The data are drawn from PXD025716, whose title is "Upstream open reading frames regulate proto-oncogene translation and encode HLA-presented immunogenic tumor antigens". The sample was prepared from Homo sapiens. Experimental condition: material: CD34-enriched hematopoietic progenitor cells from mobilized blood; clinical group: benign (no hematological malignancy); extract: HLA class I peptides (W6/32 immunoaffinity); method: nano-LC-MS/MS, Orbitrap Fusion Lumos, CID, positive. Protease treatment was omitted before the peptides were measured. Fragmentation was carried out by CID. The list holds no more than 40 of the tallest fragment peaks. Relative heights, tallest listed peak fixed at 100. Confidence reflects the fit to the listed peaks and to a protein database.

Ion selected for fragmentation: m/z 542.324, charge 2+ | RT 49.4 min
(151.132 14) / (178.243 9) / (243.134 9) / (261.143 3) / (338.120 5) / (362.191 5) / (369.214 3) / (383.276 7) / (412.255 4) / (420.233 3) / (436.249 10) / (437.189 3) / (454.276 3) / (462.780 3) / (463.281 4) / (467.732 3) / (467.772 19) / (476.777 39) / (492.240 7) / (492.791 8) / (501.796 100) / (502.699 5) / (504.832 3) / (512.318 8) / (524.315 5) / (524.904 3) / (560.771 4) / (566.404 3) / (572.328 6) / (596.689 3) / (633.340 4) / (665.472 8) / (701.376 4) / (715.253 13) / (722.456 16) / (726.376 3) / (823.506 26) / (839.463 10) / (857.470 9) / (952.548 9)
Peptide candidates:
1) IIREPLTEL | 0.99
Chemical formula: C49H86N12O15; Calculated mass: 1082.6336 Da; Explained intensity: 44%; Bonds covered: 6 of 8; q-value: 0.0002; Observed mass: 1082.633 Da; Residues the ladder does not order: P5-L6
Marked peaks: 243.134 [y2-H2O] | 261.143 [y2] | 362.191 [y3] | 383.276 [b3] | 412.255 [b7²⁺] | 420.233 [y7-H2O²⁺] | 467.772 [b8-H2O²⁺] | 476.777 [b8²⁺] | 512.318 [b4] | 572.328 [y5] | 701.376 [y6] | 722.456 [b6] | 823.506 [b7] | 839.463 [y7-H2O] | 857.470 [y7] | 952.548 [b8]